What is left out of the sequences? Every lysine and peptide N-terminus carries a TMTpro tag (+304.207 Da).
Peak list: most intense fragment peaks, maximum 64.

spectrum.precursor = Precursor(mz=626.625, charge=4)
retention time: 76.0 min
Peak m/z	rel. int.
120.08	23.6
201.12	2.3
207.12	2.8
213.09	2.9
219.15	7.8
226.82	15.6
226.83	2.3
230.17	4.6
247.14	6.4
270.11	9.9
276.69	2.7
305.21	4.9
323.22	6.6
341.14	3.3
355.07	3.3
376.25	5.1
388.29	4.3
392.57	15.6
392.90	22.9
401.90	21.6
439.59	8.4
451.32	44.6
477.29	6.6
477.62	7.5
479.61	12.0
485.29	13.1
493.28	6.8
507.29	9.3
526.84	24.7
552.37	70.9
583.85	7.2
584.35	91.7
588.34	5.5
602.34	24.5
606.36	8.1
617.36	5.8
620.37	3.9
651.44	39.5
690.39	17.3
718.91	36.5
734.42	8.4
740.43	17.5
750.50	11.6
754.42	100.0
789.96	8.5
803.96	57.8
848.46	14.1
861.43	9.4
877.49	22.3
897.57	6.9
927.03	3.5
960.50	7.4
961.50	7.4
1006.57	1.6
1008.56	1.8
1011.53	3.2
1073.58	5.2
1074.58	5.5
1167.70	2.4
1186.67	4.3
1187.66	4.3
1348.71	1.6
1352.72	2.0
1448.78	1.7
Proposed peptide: AMIKDPDGAVFVVTK 99%
Modified residues: only the fixed ones | Molecular formula: C96[13C]21H194N20[15N]6O30S | Calculated monoisotopic mass: 2502.4702 Da | Bond coverage: 13 of 14 | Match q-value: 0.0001 | Precursor neutral mass: 2502.471 Da
Annotated peaks:
120.08	imm(F)
201.12	int(VT)
213.09	int(DP)
219.15	int(VF-CO)
247.14	int(VF)
270.11	int(PDG)
276.69	y2^2+
305.21	whole tag
341.14	int(PDGA)
376.25	b1
451.32	y1
507.29	b2
526.84	b4^2+
552.37	y2
584.35	b5^2+
620.37	b3
651.44	y3
690.39	b7^2+
718.91	b8^2+
750.50	y4
754.42	b9^2+
803.96	b10^2+
877.49	b11^2+
897.57	y5
927.03	b12^2+
1167.70	b5

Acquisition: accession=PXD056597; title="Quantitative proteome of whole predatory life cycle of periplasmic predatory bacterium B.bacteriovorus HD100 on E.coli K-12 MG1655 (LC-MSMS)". Material from Bdellovibrio bacteriovorus HD100 was analysed. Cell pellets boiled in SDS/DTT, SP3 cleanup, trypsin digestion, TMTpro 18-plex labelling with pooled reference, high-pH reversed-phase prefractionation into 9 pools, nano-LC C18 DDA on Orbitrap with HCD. Sample conditions: strain: HD100 and K-12 MG1655; material: cell pellet; genotype: wild type; medium: Ca/HEPES buffer. Peptides were generated by digestion with trypsin. The peptides were measured on Orbitrap Fusion Lumos.